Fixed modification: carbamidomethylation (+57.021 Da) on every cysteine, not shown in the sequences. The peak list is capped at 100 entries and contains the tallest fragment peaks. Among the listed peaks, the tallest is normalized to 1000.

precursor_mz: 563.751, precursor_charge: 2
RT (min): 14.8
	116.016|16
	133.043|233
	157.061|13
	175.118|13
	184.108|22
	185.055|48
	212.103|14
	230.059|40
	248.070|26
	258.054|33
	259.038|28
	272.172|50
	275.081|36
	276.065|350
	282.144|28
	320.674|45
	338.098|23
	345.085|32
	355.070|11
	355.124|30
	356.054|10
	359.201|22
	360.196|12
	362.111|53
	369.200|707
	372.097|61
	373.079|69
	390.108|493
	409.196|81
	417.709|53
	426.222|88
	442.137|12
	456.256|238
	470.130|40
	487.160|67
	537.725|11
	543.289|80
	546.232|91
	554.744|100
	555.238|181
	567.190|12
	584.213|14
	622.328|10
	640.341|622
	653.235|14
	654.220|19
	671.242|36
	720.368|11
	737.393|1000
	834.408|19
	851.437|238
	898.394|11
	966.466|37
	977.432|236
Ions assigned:
- y1 +R, 175.12
- y2 +P, 272.17
- y3 +S, 359.20
- y4 +P, 456.26
- y5 +S, 543.29
- y6 +P, 640.34
- y6^2, 320.67
- y7 +P, 737.39
- y7^2, 369.20
- y8 +N, 851.44
- y8^2, 426.22
- y9 +D, 966.47
- b2 +CD, 276.07
- b3 +N, 390.11
- b4 +P, 487.16
- b5 +P, 584.21
- b6 +S, 671.24
- y6-H2O, 622.33
- y7-NH3, 720.37
- y7-H2O^2, 360.20
- y8-NH3, 834.41
- y8-NH3^2, 417.71
- b2-H2O, 258.05
- b3-H2O, 372.10
- b3-NH3, 373.08
- b4-NH3, 470.13
- b5-NH3, 567.19
- b6-H2O, 653.24
- b6-NH3, 654.22
- a1, 133.04
- a2, 248.07
- a3, 362.11
- precursor-H2O^2, 554.74
- precursor-NH3^2, 555.24
- int(NP-CO), 184.11
- int(NP), 212.10
- int(PPS), 282.14
Sequences that fit:
- CDNPPSPSPR	firm, 99%
Mods: only the fixed ones; Elemental formula: C45H71N15O17S; Theoretical neutral mass: 1125.4873 Da; Measured neutral mass: 1125.487 Da; Order not fixed by the main ion series: none

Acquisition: Sample details: run type: standard. Fragmented by HCD. Origin: chemical peptide synthesis.